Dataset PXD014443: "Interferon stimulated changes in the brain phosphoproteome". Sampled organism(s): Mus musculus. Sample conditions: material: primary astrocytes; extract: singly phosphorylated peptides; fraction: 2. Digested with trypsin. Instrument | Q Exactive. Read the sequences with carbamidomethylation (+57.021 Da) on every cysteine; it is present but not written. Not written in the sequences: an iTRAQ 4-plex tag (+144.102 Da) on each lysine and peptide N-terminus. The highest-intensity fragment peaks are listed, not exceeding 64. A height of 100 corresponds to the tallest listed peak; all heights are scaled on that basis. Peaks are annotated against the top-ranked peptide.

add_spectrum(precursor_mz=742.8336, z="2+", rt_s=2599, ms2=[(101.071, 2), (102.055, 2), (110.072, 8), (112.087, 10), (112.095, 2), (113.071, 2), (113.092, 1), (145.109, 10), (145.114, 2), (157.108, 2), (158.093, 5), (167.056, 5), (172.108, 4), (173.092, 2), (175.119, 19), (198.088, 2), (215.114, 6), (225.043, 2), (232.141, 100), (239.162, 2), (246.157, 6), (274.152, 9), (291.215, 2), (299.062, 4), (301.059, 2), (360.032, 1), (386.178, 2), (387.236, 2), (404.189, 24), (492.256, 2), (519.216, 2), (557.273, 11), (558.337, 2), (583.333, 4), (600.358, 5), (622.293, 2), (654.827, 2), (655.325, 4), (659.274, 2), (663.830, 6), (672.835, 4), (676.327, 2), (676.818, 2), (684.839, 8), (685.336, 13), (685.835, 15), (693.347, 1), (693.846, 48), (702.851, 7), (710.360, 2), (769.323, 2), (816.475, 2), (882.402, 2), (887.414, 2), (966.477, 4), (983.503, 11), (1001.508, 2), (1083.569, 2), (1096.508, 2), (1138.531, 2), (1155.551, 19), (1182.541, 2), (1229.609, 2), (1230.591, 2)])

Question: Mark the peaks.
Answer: [(175.119, "y1"), (232.141, "y2"), (404.189, "y4"), (519.216, "y5"), (274.152, "b1"), (387.236, "b2"), (600.358, "b4"), (157.108, "y1-H2O"), (158.093, "y1-NH3"), (215.114, "y2-NH3"), (386.178, "y4-H2O"), (659.274, "y7-H3PO4"), (557.273, "y11-H3PO4++"), (583.333, "b4-NH3"), (983.503, "b8-H3PO4"), (492.256, "b8-H3PO4++"), (1155.551, "b10-H3PO4"), (246.157, "a1"), (693.846, "precursor-H3PO4++"), (101.071, "imm. Q"), (102.055, "imm. E"), (112.087, "imm. R-NH3"), (145.109, "intact tag"), (113.092, "imm. R-NH3 isotope")]

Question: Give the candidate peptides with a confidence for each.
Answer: ELGRQAS[Phospho]DGDGR
Est. probability: 99%

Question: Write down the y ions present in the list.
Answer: y1, y2, y4 and y5.

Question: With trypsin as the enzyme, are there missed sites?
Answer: The peptide has 1, after R4.

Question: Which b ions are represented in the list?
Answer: b1, b2 and b4.

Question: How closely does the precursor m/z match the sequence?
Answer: By calculation the m/z is 742.8342, which means an error of -0.8 ppm.